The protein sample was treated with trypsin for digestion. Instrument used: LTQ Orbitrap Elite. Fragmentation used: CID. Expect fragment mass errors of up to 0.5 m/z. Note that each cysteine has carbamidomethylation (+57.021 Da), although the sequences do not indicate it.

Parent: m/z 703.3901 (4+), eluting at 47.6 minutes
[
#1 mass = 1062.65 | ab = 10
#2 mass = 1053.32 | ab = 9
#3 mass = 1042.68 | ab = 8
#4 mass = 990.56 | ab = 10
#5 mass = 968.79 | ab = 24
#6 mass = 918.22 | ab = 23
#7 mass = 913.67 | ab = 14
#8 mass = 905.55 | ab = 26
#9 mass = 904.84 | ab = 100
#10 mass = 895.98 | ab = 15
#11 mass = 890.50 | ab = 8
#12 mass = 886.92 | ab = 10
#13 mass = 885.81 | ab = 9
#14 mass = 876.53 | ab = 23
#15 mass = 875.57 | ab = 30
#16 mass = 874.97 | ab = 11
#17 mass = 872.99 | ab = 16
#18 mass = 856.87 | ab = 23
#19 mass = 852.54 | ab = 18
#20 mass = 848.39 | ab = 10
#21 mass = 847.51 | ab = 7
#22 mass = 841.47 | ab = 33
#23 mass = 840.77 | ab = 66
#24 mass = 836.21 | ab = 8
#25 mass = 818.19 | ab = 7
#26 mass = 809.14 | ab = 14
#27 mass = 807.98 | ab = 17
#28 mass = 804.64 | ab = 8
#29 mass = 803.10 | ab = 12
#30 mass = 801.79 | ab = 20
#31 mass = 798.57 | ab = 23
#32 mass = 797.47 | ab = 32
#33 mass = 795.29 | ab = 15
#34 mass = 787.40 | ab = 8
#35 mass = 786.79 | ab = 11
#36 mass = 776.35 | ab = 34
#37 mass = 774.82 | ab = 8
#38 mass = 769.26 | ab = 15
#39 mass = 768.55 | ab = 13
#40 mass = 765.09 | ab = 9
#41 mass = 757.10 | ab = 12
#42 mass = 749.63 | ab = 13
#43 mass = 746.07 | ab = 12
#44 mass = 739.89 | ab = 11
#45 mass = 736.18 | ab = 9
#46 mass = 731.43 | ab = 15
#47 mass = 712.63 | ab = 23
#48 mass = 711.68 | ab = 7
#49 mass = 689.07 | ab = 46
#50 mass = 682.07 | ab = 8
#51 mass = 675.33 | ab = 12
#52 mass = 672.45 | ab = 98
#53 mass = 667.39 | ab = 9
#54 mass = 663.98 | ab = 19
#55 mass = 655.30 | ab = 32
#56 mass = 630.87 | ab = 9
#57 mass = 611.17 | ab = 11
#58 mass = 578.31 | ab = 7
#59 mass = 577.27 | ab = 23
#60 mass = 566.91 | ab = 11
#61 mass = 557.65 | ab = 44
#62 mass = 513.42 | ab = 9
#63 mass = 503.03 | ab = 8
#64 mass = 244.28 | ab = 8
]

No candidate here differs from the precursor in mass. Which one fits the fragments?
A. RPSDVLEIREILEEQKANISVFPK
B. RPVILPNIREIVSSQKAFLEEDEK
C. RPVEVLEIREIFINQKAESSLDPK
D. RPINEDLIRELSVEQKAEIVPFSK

A: RPSDVLEIREILEEQKANISVFPK.

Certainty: 99%
Peak labels:
904.84: b15++
672.45: y17+++ or y6-H2O+
840.77: b14++
776.35: b13++
655.30: b11++
797.47: b7+
875.57: y8+
968.79: b16++
577.27: y5+
872.99: y15++
885.81: y23+++
804.64: y7+
244.28: y2+
818.19: y21-H2O+++
711.68: b12++
578.31: y5+ M+1